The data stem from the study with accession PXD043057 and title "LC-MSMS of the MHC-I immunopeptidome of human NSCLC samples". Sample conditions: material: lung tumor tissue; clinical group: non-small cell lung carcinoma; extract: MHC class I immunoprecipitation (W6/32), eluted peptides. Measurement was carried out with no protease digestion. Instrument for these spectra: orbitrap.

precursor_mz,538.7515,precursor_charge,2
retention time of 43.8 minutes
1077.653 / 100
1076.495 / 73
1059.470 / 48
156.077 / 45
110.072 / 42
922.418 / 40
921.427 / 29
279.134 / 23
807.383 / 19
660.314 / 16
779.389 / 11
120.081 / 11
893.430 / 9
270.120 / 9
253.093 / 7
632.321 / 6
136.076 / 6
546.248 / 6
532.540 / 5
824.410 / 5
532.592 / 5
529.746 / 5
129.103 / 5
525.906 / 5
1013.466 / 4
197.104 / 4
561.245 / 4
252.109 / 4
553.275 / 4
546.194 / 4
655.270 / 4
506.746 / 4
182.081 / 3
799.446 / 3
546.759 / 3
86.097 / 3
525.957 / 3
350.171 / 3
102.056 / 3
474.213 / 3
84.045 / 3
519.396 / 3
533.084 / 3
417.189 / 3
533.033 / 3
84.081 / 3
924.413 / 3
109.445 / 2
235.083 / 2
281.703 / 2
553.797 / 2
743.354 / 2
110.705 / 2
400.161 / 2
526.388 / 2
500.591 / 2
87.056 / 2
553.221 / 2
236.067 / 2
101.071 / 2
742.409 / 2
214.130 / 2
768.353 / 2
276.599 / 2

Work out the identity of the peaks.
y1	156.08
y2	270.12
y3	417.19
b2	214.13
b4	474.21
b5	561.25
b6	660.31
b7	807.38
b8	921.43
y2-H2O	252.11
y2-NH3	253.09
y3-NH3	400.16
b2-NH3	197.10
a6	632.32
a7	779.39
a8	893.43
precursor-H2O++	529.75
precursor	1076.50
E-H2O immonium	84.05
N immonium	87.06
E immonium	102.06
H immonium	110.07
F immonium	120.08

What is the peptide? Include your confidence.
GRMESVFNH
ID confidence: high
Competing matches: none found

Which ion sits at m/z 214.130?
Peak at m/z 214.130, assigned b2: the first 2 residues (GR), charge 1+.

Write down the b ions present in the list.
b2, b4, b5, b6, b7 and b8.